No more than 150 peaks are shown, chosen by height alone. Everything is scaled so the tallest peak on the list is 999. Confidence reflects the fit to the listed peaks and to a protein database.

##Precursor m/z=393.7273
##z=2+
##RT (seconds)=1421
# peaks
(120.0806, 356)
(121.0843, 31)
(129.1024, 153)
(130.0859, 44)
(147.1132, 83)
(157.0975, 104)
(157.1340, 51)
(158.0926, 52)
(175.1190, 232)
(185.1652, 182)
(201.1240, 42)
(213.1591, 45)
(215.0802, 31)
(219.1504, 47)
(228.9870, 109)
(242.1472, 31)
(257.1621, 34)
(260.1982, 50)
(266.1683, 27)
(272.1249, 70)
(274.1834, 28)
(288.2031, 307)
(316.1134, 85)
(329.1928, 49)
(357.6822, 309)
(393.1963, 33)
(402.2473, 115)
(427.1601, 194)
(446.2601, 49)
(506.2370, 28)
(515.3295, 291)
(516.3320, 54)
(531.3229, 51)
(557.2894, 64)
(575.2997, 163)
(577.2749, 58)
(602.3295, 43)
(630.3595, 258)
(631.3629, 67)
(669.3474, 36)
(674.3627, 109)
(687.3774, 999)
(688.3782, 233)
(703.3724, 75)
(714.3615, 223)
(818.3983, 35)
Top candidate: VGDIQVR (prob. 0.99)
Elemental formula: C33H59N11O11
Precursor error: +0.6 ppm
Intensity explained: 47%
Bond coverage: 6 of 6
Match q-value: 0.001
Precursor neutral mass: 785.440 Da
Stretches of unproven order: none
Identified fragments: 175.1190 (y1 +R), 274.1834 (y2 +V), 402.2473 (y3 +Q), 515.3295 (y4 +I), 630.3595 (y5 +D), 687.3774 (y6 +G), 157.0975 (b2 +VG), 272.1249 (b3 +D), 158.0926 (y1-17), 257.1621 (y2-17), 129.1024 (a2), 516.3320 (y4+i), 631.3629 (y5+i), 688.3782 (y6+i)

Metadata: Recorded for this sample: organism: Metallosphaera javensis; material: whole cells; treatment: none (host monoculture). The protein sample was treated with trypsin for digestion. The measurements used Orbitrap Exploris 480 as the mass spectrometer and HCD for fragmentation.